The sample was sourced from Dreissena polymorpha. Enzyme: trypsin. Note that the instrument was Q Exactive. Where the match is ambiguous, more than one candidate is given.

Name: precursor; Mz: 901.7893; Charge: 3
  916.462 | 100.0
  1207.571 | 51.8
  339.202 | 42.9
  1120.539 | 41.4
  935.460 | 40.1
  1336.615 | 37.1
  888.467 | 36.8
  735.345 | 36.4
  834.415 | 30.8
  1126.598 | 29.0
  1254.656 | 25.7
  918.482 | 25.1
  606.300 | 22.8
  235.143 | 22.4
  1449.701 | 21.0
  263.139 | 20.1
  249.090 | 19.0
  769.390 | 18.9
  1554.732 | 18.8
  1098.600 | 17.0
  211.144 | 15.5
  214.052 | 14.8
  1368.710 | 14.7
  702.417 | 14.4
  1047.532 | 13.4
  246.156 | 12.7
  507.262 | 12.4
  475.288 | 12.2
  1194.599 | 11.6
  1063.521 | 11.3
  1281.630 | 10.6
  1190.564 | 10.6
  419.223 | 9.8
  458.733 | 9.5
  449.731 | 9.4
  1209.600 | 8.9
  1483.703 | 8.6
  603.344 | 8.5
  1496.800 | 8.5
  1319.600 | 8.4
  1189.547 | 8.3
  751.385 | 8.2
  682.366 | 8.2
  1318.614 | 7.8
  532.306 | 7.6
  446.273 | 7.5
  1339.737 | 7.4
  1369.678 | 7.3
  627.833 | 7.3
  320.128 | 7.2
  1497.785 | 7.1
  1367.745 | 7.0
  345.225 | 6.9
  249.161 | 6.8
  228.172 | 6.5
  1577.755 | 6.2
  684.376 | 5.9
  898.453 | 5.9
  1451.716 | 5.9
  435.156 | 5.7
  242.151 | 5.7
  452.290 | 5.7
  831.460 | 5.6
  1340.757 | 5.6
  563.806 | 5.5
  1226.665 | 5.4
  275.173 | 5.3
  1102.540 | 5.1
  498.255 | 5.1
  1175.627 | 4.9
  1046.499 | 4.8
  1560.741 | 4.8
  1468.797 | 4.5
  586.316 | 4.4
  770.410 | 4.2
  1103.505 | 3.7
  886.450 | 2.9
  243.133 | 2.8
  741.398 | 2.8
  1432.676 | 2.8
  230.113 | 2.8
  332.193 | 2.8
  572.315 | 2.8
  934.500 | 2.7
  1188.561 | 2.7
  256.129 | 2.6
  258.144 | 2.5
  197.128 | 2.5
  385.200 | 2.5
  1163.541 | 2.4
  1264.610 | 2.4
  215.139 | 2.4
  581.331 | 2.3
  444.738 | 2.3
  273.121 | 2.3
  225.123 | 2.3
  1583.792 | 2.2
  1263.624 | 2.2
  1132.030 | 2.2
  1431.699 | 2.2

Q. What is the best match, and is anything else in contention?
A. RPAQTQSFPLQLESGQTVEC(+57.02)TVAR
Estimated confidence: confident
Next best: none

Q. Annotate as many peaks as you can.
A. 211.144 [int PL] | 215.139 [int LE-CO] | 225.123 [int LE-H2O] | 230.113 [int QT] | 242.151 [int LQ] | 243.133 [int LE] | 246.156 [y2] | 273.121 [int SGQ] | 339.202 [int PLQ] | 345.225 [y3] | 385.200 [b7++] | 446.273 [y4] | 449.731 [b8-H2O++] | 458.733 [b8++] | 498.255 [b9-H2O++] | 507.262 [b9++] | 563.806 [b10++] | 581.331 [int PLQLE] | 606.300 [y5] | 627.833 [b11++] | 682.366 [b6] | 684.376 [b12++] | 735.345 [y6] | 741.398 [a7] | 751.385 [b7-H2O] | 769.390 [b7] | 834.415 [y7] | 888.467 [a8] | 898.453 [b8-H2O] | 916.462 [b8] | 935.460 [y8] | 1046.499 [y9-NH3] | 1063.521 [y9] | 1098.600 [a10] | 1102.540 [y10-H2O] | 1103.505 [y10-NH3] | 1120.539 [y10] | 1126.598 [b10] | 1207.571 [y11] | 1226.665 [a11] | 1254.656 [b11] | 1318.614 [y12-H2O] | 1319.600 [y12-NH3] | 1336.615 [y12] | 1367.745 [b12] | 1431.699 [y13-H2O] | 1432.676 [y13-NH3] | 1449.701 [y13] | 1468.797 [a13] | 1496.800 [b13] | 1560.741 [y14-NH3] | 1577.755 [y14]

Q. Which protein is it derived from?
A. Protein argonaute-1 (DPMN_183022, A0A9D4DGU5), residues 328 to 351 (other genes whose proteins hold it: 1).

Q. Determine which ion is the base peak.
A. Peak at m/z 916.462, assigned b8: the first 8 residues (RPAQTQSF), charge 1+.